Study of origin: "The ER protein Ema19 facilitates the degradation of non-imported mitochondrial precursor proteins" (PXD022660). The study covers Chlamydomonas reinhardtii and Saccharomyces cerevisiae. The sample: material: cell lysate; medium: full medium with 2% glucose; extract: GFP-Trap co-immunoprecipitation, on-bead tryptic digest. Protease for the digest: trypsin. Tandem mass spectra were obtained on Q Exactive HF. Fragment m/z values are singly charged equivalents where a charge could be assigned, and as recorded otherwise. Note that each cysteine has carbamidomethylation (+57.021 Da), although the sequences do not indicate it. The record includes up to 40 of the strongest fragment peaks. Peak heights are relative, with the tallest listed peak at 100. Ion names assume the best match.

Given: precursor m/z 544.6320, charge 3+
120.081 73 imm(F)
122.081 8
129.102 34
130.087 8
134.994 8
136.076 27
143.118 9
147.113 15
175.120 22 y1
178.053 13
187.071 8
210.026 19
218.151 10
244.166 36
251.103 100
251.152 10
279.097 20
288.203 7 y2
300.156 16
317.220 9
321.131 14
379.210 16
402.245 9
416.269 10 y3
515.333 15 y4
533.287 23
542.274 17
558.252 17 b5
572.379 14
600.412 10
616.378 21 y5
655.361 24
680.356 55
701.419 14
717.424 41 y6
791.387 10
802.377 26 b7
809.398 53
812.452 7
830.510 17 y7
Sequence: NKGEEPFLTTVQLR (0.99)
Modified residues: none
Formula: C72H118N20O23
Calculated mass: 1630.8679 Da
Backbone bonds with an ion: 8 of 13
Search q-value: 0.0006
From protein: Inner nuclear membrane protein HEH2 (HEH2, Q03281)
Taxon: Saccharomyces cerevisiae
Measured neutral mass: 1630.874 Da